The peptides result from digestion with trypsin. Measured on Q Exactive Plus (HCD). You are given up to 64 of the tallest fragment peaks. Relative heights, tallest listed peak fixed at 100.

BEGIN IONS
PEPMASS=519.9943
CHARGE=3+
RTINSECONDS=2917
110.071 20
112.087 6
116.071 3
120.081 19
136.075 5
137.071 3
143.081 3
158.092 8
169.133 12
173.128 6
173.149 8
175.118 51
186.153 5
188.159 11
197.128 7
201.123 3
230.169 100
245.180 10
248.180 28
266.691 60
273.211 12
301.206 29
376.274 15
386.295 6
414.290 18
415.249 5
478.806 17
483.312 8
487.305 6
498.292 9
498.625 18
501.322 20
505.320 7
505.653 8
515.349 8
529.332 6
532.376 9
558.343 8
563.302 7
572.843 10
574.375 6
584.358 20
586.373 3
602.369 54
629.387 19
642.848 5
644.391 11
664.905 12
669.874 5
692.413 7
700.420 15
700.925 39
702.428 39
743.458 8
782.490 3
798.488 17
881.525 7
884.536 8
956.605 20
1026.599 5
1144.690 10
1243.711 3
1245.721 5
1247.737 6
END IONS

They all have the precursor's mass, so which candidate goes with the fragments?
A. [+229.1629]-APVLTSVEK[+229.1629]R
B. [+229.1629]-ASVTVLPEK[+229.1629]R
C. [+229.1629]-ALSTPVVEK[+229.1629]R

C, that is, [+229.1629]-ALSTPVVEK[+229.1629]R.

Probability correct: 99%
Ion assignments: 112.087 is Imm-R-NH3, 158.092 is y1-NH3, 169.133 is int. PV-CO, 173.128 is int. LS-CO, 175.118 is y1, 197.128 is int. PV, 201.123 is int. LS, 230.169 is intact tag, 266.691 is y2++, 273.211 is a1, 301.206 is b1, 386.295 is a2, 414.290 is b2, 478.806 is y6++, 483.312 is b3-H2O, 487.305 is int. EK[+229.1629], 501.322 is b3, 515.349 is y2-NH3, 529.332 is y7++, 532.376 is y2, 572.843 is y8++, 574.375 is a4, 584.358 is b4-H2O, 586.373 is int. VEK[+229.1629], 602.369 is b4, 629.387 is y9++, 644.391 is y3-NH3, 743.458 is y4-NH3, 782.490 is int. PVVEK[+229.1629], 798.488 is b6, 956.605 is y6, 1026.599 is b8, 1144.690 is y8